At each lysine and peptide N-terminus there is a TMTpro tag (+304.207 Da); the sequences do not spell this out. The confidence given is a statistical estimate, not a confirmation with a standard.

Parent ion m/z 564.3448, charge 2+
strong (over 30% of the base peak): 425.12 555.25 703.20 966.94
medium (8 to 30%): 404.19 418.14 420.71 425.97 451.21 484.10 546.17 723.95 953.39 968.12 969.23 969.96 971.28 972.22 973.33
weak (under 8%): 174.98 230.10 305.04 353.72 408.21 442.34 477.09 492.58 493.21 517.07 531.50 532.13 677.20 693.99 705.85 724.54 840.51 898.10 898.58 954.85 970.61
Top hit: VIADHIR
ID confidence: strong, 90%
Also possible: none
Modified residues: only the fixed ones | Formula: C44[13C]7H87N13[15N]2O13 | Mass error: -2.9 ppm | Share of listed intensity explained: 53% | Cleavages seen: 5 of 6
Peak labels: 174.98 is y1+, 425.12 is y3+, 404.19 is b1+, 517.07 is b2+, 703.20 is b4+, 840.51 is b5+, 420.71 is b5++, 953.39 is b6+, 408.21 is y3-NH3+, 555.25 is parent-H2O++, 425.97 is y3+ isotope

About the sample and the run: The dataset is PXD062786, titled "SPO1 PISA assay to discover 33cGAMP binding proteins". Sample: Bacillus phage SPO1. Infected lysate plus ligand (200 µM) heated 48–58 °C; soluble fraction reduced, alkylated, precipitated, trypsin/LysC digested, TMTpro 16-plex labelled, pooled, high-pH fractionated (6); Orbitrap Eclipse with FAIMS, 180-min nanoLC, SPS-MS3 quantification. Sample conditions: material: phage-infected cell lysate; extract: soluble protein after heat treatment (PISA); multiplexed conditions: buffer control, 3′3′-cGAMP 200 µM, 3′3′-cGG 200 µM; heat gradient 48–58 °C. Proteins were cut into peptides with trypsin. How were the spectra acquired? On Orbitrap Eclipse, using CID. Fragment tolerance: 0.5 m/z.